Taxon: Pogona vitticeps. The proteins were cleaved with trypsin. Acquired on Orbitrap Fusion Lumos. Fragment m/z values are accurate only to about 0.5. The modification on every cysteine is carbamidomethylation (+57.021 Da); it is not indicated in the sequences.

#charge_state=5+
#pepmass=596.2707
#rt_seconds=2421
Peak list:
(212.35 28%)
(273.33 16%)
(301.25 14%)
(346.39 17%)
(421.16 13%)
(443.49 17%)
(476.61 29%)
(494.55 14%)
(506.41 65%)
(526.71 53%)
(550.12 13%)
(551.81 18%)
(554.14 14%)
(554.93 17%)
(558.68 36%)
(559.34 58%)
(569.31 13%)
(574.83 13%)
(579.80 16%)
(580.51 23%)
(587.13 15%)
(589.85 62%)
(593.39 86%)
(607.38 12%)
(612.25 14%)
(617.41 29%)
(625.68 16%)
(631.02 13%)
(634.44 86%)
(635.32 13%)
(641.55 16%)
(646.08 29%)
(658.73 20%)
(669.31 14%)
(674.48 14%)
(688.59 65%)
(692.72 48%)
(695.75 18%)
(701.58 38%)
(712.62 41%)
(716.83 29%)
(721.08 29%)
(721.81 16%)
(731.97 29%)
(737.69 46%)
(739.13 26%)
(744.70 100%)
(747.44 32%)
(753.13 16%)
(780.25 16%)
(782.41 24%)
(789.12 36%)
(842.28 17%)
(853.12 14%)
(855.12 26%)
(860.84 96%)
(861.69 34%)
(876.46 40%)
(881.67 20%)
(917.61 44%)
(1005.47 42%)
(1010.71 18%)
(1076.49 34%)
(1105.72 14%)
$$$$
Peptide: PNWGGGAKCGACGKTVYHAEEIQCNGR
Confidence in the match: 99%
Modifications: only the fixed ones
Matched intensity: 39%
Bonds covered: 15 of 26
From protein: Cysteine and glycine-rich protein 3 (CSRP3, A0A6J0SQ70)
Location: 2-28
Precursor neutral mass: 2976.317 Da
Annotation: 346.39 is y3, 506.41 is y4, 569.31 is b6, 607.38 is y10²⁺, 634.44 is y5, 635.32 is y5 13C, 641.55 is y16³⁺, 701.58 is b14²⁺, 737.69 is y19³⁺, 744.70 is b21³⁺, 747.44 is y6, 782.41 is b22³⁺, 789.12 is y13²⁺, 853.12 is y14²⁺, 860.84 is y24³⁺, 876.46 is y7, 881.67 is y15²⁺, 1005.47 is y8, 1076.49 is y9, 1105.72 is y19²⁺